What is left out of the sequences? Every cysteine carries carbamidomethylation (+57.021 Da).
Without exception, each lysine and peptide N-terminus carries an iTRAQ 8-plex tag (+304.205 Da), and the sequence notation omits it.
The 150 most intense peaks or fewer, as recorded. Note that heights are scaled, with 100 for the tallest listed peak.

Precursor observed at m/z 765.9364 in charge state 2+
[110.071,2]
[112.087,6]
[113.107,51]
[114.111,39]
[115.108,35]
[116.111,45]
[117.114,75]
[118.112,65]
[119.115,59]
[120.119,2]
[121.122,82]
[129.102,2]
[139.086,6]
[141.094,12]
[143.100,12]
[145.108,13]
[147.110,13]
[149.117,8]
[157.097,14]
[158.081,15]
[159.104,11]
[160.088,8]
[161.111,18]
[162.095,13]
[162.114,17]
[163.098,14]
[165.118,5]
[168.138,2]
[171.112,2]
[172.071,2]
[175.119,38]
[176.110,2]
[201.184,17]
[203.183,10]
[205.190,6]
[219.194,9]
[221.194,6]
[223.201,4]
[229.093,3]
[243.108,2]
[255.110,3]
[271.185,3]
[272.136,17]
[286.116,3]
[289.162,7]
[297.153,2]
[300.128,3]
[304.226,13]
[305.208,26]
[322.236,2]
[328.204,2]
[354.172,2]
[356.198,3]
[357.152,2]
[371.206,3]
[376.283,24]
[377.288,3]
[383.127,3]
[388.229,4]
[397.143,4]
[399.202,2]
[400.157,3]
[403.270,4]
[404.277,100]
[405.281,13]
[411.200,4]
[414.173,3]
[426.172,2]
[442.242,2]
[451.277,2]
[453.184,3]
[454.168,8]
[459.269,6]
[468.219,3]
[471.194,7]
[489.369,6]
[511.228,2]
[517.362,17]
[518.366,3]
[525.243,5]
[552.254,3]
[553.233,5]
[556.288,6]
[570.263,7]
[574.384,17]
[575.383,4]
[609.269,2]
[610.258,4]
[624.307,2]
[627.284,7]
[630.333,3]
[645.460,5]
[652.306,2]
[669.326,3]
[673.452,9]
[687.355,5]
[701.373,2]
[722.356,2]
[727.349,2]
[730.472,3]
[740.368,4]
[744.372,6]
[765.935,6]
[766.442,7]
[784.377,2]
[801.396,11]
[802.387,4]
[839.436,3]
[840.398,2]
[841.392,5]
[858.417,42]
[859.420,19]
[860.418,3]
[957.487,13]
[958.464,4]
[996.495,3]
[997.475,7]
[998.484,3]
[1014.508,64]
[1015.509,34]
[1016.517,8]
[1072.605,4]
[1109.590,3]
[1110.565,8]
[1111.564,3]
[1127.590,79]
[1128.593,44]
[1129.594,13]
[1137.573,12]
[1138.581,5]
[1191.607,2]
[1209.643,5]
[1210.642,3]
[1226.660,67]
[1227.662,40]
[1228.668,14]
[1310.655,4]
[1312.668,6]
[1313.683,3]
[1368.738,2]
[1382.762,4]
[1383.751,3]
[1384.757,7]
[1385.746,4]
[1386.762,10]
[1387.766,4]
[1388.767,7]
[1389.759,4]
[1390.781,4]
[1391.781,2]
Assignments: 404.277 b1, 121.122 tag reporter, 1127.590 y13, 117.114 tag reporter, 118.112 tag reporter, 1014.508 y12, 119.115 tag reporter, 113.107 tag reporter, 116.111 tag reporter, 1128.593 y13+i, 858.417 y10, 114.111 tag reporter, 175.119 y1, 115.108 tag reporter, 1015.509 y12+i, 376.283 a1, 859.420 y10+i, 574.384 b3, 272.136 y2-17, 517.362 b2, 157.097 internal-GV, 957.487 y11, 405.281 b1+i, 1129.594 y13+2i, 801.396 y9, 673.452 b4, 1110.565 y13-17, 1016.517 y12+2i, 766.442 prec^2+i, 997.475 y12-17, 289.162 y2, 459.269 y4, 112.087 imm R-17, 556.288 y5-17, 765.935 prec^2, 744.372 y8, 489.369 a2, 841.392 y10-17, 687.355 y7, 645.460 a4, 388.229 y3, 1072.605 b10, 575.383 b3+i, 630.333 y6, 860.418 y10+2i, 286.116 internal-GGGN, 1111.564 y13-17+i, 377.288 a1+i, 518.366 b2+i, 229.093 internal-GGN, 730.472 b5, 371.206 y3-17, 300.128 internal-GGNA, 998.484 y12-17+i, 243.108 internal-GNA, 120.119 tag reporter, 727.349 y8-17, 172.071 internal-GN, 784.377 y9-17, 129.102 internal-GV-28, 442.242 y4-17, 171.112 internal-IG
Leading candidate: VIGVGGGGGNAVNR (prob. 99%)
Modifications: only the fixed ones
Calculated monoisotopic mass: 1529.8581 Da
Precursor mass error: +0.1 ppm
Intensity explained: 66%
Taxon: Phaeodactylum tricornutum

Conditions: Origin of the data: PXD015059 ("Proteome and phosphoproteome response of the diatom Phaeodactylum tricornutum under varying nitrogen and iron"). Derived from Phaeodactylum tricornutum. Protease used: trypsin. The spectra were recorded on LTQ Orbitrap Velos.